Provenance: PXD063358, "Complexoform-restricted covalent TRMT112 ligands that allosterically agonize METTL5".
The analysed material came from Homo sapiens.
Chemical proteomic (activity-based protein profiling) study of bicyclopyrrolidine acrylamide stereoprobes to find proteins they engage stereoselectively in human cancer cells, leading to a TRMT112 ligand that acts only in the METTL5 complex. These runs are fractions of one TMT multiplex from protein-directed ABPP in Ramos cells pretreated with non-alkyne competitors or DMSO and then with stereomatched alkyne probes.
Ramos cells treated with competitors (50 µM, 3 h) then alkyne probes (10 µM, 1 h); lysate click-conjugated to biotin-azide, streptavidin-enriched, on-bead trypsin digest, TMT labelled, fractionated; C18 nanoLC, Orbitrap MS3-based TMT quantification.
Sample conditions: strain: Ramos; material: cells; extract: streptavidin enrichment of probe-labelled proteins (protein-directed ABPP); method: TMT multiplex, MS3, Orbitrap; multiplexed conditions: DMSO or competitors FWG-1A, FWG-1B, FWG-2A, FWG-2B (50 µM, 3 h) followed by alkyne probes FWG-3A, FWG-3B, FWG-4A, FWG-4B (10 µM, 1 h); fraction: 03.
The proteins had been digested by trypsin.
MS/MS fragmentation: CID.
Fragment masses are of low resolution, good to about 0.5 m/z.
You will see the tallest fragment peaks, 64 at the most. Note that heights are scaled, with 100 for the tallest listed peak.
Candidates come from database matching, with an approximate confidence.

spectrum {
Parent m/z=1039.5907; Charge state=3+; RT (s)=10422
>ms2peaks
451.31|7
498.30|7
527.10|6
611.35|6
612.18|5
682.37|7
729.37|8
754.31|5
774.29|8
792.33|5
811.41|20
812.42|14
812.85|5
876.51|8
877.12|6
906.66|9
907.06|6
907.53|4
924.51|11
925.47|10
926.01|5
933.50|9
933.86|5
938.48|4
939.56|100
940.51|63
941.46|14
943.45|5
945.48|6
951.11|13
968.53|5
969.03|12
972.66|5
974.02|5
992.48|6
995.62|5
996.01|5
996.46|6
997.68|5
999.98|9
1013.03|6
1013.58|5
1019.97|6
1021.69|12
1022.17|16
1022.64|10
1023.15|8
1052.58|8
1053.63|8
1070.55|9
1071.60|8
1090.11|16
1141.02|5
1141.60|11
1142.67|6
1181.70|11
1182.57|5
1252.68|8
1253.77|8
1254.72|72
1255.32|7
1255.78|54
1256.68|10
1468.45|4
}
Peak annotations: {"y1": 451.31, "y3": 729.37, "y5": 939.56, "y6": 1052.58, "y7": 1181.70, "y8": 1252.68, "b7": 1070.55, "b8": 1141.60, "b9": 1254.72, "b14^2+": 876.51, "b15^2+": 933.50, "b16^2+": 969.03, "b18^2+": 1090.11, "b15-H2O^2+ or b15-NH3^2+": 924.51, "y5 M+1": 940.51, "b8 M+1": 1142.67, "y7 M+1": 1182.57}
Top candidate: [TMTpro]-ISTYSTIAIPSIEAIAELPLDYK[TMTpro] - high
Formula: C132[13C]14H236N26[15N]4O43
Calculated monoisotopic mass: 3115.7554 Da
Mass error: -1.6 ppm
Intensity explained: 48%
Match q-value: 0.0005
Species: Homo sapiens
Precursor neutral mass: 3115.750 Da